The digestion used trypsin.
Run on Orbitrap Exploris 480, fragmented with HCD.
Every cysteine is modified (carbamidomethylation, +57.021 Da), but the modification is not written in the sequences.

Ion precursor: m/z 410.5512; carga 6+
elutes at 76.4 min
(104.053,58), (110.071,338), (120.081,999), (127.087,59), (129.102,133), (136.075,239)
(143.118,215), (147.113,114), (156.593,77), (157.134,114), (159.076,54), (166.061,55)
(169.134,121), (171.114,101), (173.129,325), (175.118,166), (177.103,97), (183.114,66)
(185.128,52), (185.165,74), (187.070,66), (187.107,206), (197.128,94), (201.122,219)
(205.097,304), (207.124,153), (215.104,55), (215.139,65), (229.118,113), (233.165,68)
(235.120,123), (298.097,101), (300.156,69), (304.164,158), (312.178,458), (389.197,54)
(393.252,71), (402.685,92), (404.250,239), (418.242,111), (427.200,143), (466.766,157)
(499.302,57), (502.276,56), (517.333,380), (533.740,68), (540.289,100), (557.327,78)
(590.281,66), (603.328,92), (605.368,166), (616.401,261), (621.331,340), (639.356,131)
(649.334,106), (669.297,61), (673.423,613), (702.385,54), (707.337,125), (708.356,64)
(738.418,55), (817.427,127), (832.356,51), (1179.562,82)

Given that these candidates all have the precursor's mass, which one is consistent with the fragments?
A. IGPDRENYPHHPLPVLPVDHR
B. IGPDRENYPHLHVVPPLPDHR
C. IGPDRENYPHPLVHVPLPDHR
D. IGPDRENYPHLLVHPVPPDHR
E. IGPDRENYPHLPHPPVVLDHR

Answer: E
The b and y ions that match come to 10 for A, 7 for B, 7 for C, 9 for D and 12 for E.

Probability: 99%
Ion assignments: imm H (110.071), imm Y (136.075), a2 (143.118), y2++ (156.593), b2 (171.114), y1 (175.118), y3-H2O++ (205.097), y2 (312.178), internal PPVV (393.252), y7++ (418.242), y3 (427.200), y8++ (466.766), y4 (540.289), b10++ (590.281), y5 (639.356), y6 (738.418), b10 (1179.562)
Likely co-fragmented peptide: FGVIGLSK/2 at m/z 410.75, with y1 (147.113), b3 (304.164), y4 (404.250), y5 (517.333), y6 (616.401), y7 (673.423)